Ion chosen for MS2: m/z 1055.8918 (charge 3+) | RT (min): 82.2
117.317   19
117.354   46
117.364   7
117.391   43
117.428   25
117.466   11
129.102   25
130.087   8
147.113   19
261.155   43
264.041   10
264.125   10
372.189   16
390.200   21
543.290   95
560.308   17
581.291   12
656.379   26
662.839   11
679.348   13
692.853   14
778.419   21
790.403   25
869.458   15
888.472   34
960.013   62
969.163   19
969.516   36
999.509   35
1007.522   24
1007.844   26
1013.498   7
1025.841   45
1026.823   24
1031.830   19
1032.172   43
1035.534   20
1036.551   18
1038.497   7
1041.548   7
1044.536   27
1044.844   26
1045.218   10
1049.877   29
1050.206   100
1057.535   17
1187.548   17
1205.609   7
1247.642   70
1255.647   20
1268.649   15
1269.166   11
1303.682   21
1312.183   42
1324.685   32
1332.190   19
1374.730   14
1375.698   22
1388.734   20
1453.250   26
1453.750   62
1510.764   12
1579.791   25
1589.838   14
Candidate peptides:
* SRIADLPPANPDHIGGYRLATATFAGIENK (confidence 90%)
Modifications: none
Chemical formula: C140H221N41O43
Monoisotopic mass: 3164.6367 Da
Mass error: +5.3 ppm
Bond coverage: 10 of 29
From protein: Electrogenic aspartate/glutamate antiporter SLC25A12, mitochondrial (Slc25a12, Q8BH59)
Location: 623-652
Species: Mus musculus
Neutral mass: 3164.654 Da
Order taken from the database: S1-D5, P7-D12, I14-T23, F24-A25
Explained peaks:
117.317   19 none
117.354   46 none
117.364   7 none
117.391   43 none
117.428   25 none
117.466   11 none
129.102   25 y1-18
130.087   8 y1-17
147.113   19 y1
261.155   43 y2
264.041   10 none
264.125   10 none
372.189   16 y3-18
390.200   21 y3
543.290   95 b5
560.308   17 y5
581.291   12 none
656.379   26 b6
662.839   11 none
679.348   13 none
692.853   14 b13^2
778.419   21 y7
790.403   25 none
869.458   15 none
888.472   34 none
960.013   62 y18^2
969.163   19 none
969.516   36 none
999.509   35 none
1007.522   24 none
1007.844   26 none
1013.498   7 none
1025.841   45 none
1026.823   24 none
1031.830   19 none
1032.172   43 none
1035.534   20 none
1036.551   18 none
1038.497   7 none
1041.548   7 none
1044.536   27 none
1044.844   26 none
1045.218   10 none
1049.877   29 precursor-18^3
1050.206   100 precursor-17^3
1057.535   17 y20-17^2
1187.548   17 none
1205.609   7 none
1247.642   70 b12
1255.647   20 y24^2
1268.649   15 none
1269.166   11 none
1303.682   21 b25^2
1312.183   42 y25^2
1324.685   32 none
1332.190   19 b26^2
1374.730   14 y13-17
1375.698   22 none
1388.734   20 b27^2
1453.250   26 b28^2
1453.750   62 b28^2 iso1
1510.764   12 none
1579.791   25 none
1589.838   14 none

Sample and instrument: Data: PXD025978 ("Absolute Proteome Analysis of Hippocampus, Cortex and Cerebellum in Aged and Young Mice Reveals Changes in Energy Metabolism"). The analysed material came from Mus musculus. Sample conditions: strain: C57BL/10J; extract: SDS lysate, MED FASP LysC and trypsin digest. The sample was digested using trypsin. Fragmentation: HCD; instrument: Q Exactive HF.